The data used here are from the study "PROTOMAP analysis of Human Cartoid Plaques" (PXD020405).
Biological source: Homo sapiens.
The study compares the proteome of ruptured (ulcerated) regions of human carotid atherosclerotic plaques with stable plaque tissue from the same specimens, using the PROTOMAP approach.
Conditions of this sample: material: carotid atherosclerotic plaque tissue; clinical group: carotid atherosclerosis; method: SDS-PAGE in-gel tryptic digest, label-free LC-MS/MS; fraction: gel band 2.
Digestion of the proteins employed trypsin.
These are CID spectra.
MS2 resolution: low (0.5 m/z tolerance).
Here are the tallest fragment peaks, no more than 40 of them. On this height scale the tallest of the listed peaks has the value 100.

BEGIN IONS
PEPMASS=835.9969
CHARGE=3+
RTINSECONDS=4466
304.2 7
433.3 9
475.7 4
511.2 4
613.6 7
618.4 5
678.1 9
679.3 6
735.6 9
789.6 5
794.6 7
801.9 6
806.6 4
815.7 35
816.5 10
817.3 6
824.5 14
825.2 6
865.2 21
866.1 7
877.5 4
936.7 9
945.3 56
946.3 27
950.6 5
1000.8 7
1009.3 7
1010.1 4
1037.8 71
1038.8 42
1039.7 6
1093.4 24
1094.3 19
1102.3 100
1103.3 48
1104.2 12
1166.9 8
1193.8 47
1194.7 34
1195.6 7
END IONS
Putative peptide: C[Propionamide]EEGQC[Carbamidomethyl]VC[Carbamidomethyl]DEGFAGVDC[Carbamidomethyl]SEKR [moderate, 70%]; else none of these [very low, 30%]
What each peak is: 304.2 is b2; 433.3 is b3; 613.6 is y11 2+; 618.4 is b5; 678.1 is y12 2+; 735.6 is y13 2+; 794.6 is y6; 806.6 is y14-H2O 2+; 815.7 is y14 2+; 865.2 is y15 2+; 877.5 is b7; 945.3 is y16 2+; 950.6 is y8; 1009.3 is y17 2+; 1037.8 is y18 2+; 1093.4 is y19-H2O 2+ or b19-H2O 2+; 1102.3 is y19 2+